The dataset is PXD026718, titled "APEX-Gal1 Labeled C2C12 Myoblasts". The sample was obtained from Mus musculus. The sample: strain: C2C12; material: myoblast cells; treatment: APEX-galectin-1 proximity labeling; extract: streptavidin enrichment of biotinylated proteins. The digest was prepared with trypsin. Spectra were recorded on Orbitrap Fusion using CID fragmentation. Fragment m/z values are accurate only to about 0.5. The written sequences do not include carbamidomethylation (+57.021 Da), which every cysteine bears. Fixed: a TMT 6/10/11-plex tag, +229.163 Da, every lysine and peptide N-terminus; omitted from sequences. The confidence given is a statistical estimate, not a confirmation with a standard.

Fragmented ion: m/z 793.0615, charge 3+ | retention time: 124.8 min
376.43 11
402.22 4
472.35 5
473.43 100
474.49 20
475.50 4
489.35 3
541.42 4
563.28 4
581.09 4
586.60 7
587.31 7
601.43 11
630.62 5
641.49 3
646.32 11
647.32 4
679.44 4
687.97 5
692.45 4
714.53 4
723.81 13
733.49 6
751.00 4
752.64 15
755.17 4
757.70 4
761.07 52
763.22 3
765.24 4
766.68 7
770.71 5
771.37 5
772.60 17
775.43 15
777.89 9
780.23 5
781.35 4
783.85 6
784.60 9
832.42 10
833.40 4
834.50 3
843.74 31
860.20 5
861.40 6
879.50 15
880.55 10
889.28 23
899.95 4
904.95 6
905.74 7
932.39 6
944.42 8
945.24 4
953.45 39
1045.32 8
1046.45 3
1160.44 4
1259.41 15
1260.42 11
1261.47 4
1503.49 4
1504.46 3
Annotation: y1 = 376.43, y2 = 473.43, y2 13C = 474.49, b3 = 587.31, y3 = 601.43, b9 2+ = 630.62, b10 2+ = 687.97, y4 = 714.53, y10 2+ = 723.81, b11 2+ = 752.64, b5 = 772.60, b12 2+ = 832.42, b13 2+ = 889.28, b6 = 932.39, b8 = 1160.44
Candidates: {"GWNGQCLDVDECLQPK": "99%"}
Molecular formula: C96[13C]8H163N25[15N]2O32S2
Calculated mass: 2376.1608 Da
Bonds covered: 11 of 15
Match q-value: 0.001
Species: Mus musculus
Neutral mass: 2376.163 Da
Order not fixed by the main ion series: G1-N3, G4-Q5, L7-D8